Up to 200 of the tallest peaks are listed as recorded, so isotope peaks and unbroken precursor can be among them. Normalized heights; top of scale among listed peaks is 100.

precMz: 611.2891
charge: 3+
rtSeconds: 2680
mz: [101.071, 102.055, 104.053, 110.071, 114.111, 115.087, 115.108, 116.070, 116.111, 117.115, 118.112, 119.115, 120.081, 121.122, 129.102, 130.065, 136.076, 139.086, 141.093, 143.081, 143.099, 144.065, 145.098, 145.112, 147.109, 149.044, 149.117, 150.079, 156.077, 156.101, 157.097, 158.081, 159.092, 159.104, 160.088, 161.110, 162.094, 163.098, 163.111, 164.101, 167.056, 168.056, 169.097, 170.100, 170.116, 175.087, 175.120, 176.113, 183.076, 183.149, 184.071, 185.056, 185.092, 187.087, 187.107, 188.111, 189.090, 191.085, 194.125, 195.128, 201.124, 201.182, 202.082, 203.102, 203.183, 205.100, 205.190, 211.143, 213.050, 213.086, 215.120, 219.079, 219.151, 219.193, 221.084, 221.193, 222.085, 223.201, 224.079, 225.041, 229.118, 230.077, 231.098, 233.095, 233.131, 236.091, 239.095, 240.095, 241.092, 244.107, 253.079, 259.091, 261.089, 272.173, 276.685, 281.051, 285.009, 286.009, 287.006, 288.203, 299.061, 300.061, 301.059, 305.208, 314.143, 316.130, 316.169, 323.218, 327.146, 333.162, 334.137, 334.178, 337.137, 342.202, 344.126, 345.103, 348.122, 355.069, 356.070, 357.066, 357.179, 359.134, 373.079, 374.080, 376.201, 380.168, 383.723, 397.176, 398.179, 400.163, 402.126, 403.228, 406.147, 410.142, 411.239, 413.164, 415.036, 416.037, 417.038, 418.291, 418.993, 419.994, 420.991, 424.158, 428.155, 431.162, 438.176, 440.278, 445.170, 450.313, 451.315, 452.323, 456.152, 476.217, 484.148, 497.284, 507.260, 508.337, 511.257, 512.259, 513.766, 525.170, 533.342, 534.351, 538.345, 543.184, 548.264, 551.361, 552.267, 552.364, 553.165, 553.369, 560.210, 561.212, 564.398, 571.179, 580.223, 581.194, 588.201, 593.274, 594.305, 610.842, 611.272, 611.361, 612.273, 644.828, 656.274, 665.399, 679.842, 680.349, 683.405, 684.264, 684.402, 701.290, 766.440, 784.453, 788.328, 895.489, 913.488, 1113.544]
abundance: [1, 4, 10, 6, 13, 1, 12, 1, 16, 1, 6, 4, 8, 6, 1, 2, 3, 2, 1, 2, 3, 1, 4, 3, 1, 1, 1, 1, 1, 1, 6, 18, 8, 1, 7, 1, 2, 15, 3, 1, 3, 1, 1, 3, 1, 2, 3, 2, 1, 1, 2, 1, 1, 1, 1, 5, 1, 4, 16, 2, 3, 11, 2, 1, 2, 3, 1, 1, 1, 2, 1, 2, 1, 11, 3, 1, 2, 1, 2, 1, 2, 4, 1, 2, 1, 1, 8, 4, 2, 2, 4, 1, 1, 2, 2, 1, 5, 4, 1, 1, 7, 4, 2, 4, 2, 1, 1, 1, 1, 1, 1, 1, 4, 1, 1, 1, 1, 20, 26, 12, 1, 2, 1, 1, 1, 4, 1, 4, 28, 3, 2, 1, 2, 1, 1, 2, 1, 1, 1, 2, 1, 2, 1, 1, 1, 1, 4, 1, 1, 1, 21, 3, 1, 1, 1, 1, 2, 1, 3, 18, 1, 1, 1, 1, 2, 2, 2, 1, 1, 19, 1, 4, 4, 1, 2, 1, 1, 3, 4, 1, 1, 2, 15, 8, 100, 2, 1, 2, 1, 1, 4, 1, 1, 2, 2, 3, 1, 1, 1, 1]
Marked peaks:
- 102.055: immonium E
- 104.053: immonium M
- 114.111: tag reporter
- 115.108: tag reporter
- 116.111: tag reporter
- 117.115: tag reporter
- 118.112: tag reporter
- 119.115: tag reporter
- 121.122: tag reporter
- 159.092: immonium W
- 202.082: a2
- 213.050: b2-17
- 230.077: b2
- 276.685: y2^2
- 342.202: y3^2
- 345.103: b3
- 383.723: y4-18^2
- 402.126: b4
- 451.315: y1
- 452.323: y1 13C
- 513.766: y6-18^2
- 534.351: y2-18
- 552.364: y2
- 553.369: y2 13C
- 560.210: a5
- 561.212: a5 13C
- 571.179: b5-17
- 588.201: b5
- 665.399: y3-18
- 683.405: y3
- 684.264: b6-17
- 684.402: y3 13C
- 701.290: b6
- 766.440: y4-18
- 784.453: y4
- 788.328: b7
- 895.489: y5-18
- 913.488: y5
- 1113.544: y7-18
Leading candidate: NDDGWISMETMTK[+304.2054]
How sure: firm, 99%
Not ruled out: none close
Modified residues: an iTRAQ 8-plex tag on K13
Calculated monoisotopic mass: 1830.8435 Da
Mass error: +1.1 ppm
Matched intensity: 23%
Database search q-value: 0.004
From protein: Putative la protein-like (C7M84_008248, A0A3R7R0A4)
Position in protein: 50-62
Taxon: Penaeus vannamei

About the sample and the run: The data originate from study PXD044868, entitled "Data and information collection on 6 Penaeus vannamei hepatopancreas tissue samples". Origin (species): Penaeus vannamei. The sample: material: hepatopancreas; treatment: white spot syndrome virus infection; time: 12 h post infection. Proteolysis: trypsin. MS/MS acquired on Q Exactive HF.